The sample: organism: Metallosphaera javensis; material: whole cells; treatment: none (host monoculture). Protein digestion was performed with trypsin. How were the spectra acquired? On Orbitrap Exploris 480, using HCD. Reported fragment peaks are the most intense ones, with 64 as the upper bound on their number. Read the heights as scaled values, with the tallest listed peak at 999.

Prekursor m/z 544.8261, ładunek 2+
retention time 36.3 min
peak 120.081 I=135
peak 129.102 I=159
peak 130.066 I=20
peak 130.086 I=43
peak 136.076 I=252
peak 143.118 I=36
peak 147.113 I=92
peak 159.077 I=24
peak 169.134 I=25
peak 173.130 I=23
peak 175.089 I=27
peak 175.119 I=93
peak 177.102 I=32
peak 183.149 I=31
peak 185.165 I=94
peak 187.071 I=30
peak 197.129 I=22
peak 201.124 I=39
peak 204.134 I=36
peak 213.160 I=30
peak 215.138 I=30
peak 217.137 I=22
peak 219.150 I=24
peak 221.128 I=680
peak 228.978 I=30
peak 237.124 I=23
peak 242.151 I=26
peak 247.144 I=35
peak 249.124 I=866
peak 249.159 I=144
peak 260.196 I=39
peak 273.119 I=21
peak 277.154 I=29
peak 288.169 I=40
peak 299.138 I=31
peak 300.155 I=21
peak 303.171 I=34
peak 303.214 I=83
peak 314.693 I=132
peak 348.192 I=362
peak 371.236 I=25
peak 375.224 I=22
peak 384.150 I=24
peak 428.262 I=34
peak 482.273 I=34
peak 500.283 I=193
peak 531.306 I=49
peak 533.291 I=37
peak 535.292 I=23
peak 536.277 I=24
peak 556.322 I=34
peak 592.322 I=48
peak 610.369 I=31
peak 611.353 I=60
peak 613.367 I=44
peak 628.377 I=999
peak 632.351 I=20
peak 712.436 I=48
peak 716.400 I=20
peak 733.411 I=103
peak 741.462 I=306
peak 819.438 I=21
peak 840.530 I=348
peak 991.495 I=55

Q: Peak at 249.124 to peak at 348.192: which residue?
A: They sit 99.068 apart, and that matches valine (V) (residue mass 99.068).

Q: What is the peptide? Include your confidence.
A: TFVIPIDRK, confident, 99%

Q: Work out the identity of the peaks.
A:
147.113,y1
303.214,y2
628.377,y5
314.693,y5++
741.462,y6
371.236,y6++
840.530,y7
249.124,b2
348.192,b3
129.102,y1-H2O
130.086,y1-NH3
610.369,y5-H2O
611.353,y5-NH3
221.128,a2
185.165,internal VI-CO
213.160,internal VI
219.150,internal FV-CO
247.144,internal FV
482.273,internal PIDR
120.081,imm. F

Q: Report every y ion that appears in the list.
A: y1, y2, y5, y6 and y7.

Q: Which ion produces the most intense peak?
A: That's y5 at m/z 628.377, in other words the last 5 residues (PIDRK), charge 1+.

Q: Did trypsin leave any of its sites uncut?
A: Count: 1. Location: after R8.